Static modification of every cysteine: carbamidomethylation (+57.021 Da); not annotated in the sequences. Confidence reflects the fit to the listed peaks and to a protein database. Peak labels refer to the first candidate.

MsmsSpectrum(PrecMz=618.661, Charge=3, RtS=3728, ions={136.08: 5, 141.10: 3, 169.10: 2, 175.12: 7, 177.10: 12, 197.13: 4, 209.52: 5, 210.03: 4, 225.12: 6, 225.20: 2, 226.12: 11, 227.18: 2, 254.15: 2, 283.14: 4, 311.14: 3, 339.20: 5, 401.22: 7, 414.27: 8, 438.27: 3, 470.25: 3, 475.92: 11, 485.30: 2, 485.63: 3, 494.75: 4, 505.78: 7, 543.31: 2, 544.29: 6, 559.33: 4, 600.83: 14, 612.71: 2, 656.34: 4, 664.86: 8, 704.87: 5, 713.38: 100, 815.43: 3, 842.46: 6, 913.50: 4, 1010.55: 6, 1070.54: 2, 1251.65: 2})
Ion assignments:
136.08 → immonium Y
283.14 → a2
311.14 → b2
414.27 → y4
505.78 → y10++
543.31 → y5
842.46 → y8
913.50 → y9
1010.55 → y10
Interpretation: YFFSVSLPAGEIEPLGK
Estimated confidence: high
PTMs: none
Formula: C89H132N18O25
Theoretical neutral mass: 1852.9611 Da
Intensity explained: 15%
Source protein: Slr1266 protein (slr1266, P74179)
Neutral mass: 1852.961 Da

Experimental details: The analysed material came from Synechocystis sp. PCC 6803 substr. GT-I. The protein sample was treated with trypsin for digestion. The mass spectrometer used was Q Exactive HF, with HCD as the fragmentation method.